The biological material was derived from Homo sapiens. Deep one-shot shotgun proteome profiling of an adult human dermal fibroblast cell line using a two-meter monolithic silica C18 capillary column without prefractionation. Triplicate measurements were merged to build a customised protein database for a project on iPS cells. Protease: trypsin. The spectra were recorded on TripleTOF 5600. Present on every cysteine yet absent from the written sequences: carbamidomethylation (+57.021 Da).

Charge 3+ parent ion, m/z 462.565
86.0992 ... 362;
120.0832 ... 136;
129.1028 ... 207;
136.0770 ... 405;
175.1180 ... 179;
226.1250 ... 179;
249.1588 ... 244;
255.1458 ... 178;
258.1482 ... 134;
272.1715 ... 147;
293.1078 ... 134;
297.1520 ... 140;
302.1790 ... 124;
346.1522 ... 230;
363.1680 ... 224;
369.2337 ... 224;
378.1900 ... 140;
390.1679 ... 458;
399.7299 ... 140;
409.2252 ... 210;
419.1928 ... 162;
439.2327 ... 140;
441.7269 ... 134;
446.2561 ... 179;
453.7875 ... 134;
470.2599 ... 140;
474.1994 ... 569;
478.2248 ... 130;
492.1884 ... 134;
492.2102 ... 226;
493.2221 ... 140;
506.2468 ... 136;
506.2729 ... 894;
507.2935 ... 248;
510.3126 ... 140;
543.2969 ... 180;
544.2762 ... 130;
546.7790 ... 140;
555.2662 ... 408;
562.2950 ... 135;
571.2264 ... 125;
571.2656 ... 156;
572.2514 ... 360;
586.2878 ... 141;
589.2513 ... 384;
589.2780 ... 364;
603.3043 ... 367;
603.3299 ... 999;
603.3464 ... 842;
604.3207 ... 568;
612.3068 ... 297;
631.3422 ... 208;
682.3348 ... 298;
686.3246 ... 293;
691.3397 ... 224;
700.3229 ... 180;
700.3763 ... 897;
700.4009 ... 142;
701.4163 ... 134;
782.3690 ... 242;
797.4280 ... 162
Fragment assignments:
175.1180,y1+
409.2252,y3+
506.2729,y4+
603.3299,y5+
700.3763,y6+
797.4280,y7+
363.1680,b3+
492.2102,b4+
589.2513,b5+
686.3246,b6+
586.2878,y5-NH3+
439.2327,y8-NH3++
474.1994,b4-H2O+
390.1679,internal-YEP
136.0770,Imm-Y
Match: QAYEPPPPPAYR (prob. 0.99)
Modifications: none; Theoretical neutral mass: 1384.6776 Da; Backbone bonds with an ion: 8 of 11; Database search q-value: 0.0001; From protein: Thyroid receptor-interacting protein 6 (TRIP6, Q15654); Protein positions: 121-132; Protein's organism: Homo sapiens; Order taken from the database: Q1-Y3, A10-Y11